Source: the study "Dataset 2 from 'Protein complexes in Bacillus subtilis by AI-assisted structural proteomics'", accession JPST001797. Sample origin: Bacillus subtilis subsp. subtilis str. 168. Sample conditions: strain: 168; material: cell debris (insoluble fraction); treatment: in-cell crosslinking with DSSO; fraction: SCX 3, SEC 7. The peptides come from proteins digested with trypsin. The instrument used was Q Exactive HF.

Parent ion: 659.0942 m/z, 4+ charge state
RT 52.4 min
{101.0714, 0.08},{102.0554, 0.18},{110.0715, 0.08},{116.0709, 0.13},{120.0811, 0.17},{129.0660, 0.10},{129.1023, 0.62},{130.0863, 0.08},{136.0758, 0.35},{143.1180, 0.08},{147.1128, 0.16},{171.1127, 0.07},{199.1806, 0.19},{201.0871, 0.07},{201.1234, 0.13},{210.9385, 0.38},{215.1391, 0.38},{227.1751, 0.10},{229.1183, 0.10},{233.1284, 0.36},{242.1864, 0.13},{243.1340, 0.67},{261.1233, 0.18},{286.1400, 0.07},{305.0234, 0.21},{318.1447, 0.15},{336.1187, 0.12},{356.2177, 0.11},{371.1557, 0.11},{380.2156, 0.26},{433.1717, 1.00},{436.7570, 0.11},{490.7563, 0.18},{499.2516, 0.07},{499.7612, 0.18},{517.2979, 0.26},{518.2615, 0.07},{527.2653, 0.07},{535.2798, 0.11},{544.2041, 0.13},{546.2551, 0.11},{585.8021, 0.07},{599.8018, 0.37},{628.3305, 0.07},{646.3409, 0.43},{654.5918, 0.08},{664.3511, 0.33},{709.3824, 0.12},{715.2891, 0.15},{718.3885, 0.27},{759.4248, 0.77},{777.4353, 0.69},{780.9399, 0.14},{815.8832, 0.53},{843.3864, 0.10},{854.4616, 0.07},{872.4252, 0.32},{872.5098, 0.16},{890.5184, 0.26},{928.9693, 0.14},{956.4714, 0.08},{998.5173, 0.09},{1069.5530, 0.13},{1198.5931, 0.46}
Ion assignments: y1 +K at 147.1128, y6 at 664.3511, y7 +I at 777.4353, y8 +I at 890.5184, y13^2 at 718.3885, b2 +LE at 243.1340, b3 +I at 356.2177, b8 at 854.4616, b10 +SG at 998.5173, b10^2 at 499.7612, b11 +A at 1069.5530, b11^2 at 535.2798, b12 +E at 1198.5931, b12^2 at 599.8018, b16^2 at 815.8832, b17^2 +L at 872.4252, b18^2 +I at 928.9693, y1-H2O at 129.1023, y1-NH3 at 130.0863, y2-H2O at 242.1864, y5-H2O at 517.2979, y6-H2O at 646.3409, y7-H2O at 759.4248, y7-H2O^2 at 380.2156, y8-H2O at 872.5098, y8-H2O^2 at 436.7570, y13-H2O^2 at 709.3824, b10-H2O^2 at 490.7563, a2 at 215.1391, p-H2O^4 at 654.5918, GA-CO internal at 101.0714, GA internal at 129.0660, LI-CO internal at 199.1806, AE internal at 201.0871, SL internal at 201.1234, LI internal at 227.1751, DL internal at 229.1183, PY-CO internal at 233.1284, PY internal at 261.1233, GDL internal at 286.1400, PYG internal at 318.1447, YGD internal at 336.1187, PSAD internal at 371.1557, PYGD internal at 433.1717, PYGDL internal at 546.2551, immonium E at 102.0554, immonium Y at 136.0758
Leading candidate: LEIKPSADSGAEPYGDLIIETSSLK
How sure: good, 90%
Close rivals: none found
Modifications: none; Elemental formula: C116H189N27O42; Theoretical neutral mass: 2632.3483 Da; From protein: 3-phosphoshikimate 1-carboxyvinyltransferase (aroA, P20691); Residues: 274-298; Protein's organism: Bacillus subtilis; Precursor neutral mass: 2632.348 Da